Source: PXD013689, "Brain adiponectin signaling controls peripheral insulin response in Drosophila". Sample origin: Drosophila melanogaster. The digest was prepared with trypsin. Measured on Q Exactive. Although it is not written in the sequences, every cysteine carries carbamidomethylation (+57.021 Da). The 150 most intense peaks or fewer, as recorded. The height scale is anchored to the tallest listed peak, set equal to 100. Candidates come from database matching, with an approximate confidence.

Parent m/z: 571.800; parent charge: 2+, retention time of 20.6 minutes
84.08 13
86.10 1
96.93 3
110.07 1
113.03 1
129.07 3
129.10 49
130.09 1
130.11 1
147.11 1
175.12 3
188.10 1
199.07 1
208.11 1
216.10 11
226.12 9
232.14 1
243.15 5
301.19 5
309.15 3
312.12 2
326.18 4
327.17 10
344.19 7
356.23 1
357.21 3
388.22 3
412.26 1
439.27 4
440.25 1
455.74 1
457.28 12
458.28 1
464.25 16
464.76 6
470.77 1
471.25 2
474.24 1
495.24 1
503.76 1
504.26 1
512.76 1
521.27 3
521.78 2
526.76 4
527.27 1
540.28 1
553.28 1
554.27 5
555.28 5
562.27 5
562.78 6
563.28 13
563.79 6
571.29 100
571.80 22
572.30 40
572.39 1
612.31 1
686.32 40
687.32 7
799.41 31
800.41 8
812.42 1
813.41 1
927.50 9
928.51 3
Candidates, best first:
* TNKIDPNQGR (very high)
Bond coverage: 7 of 9
Marked peaks: 175.12 y1 | 232.14 y2 | 474.24 y4 | 686.32 y6 | 799.41 y7 | 927.50 y8 | 464.25 y8 2+ | 521.27 y9 2+ | 216.10 b2 | 344.19 b3 | 457.28 b4 | 455.74 y8-NH3 2+ | 512.76 y9-NH3 2+ | 199.07 b2-NH3 | 326.18 b3-H2O | 327.17 b3-NH3 | 439.27 b4-H2O | 440.25 b4-NH3 | 188.10 a2 | 563.28 precursor-NH3 2+ | 571.80 precursor 2+ | 243.15 internal NK | 356.23 internal NKI | 357.21 internal KID | 471.25 internal NKID | 84.08 imm(K-NH3) | 86.10 imm(L/I) | 458.28 b4 isotope | 464.76 y8 2+ isotope | 521.78 y9 2+ isotope | 563.79 precursor-NH3 2+ isotope | 687.32 y6 isotope | 800.41 y7 isotope | 928.51 y8 isotope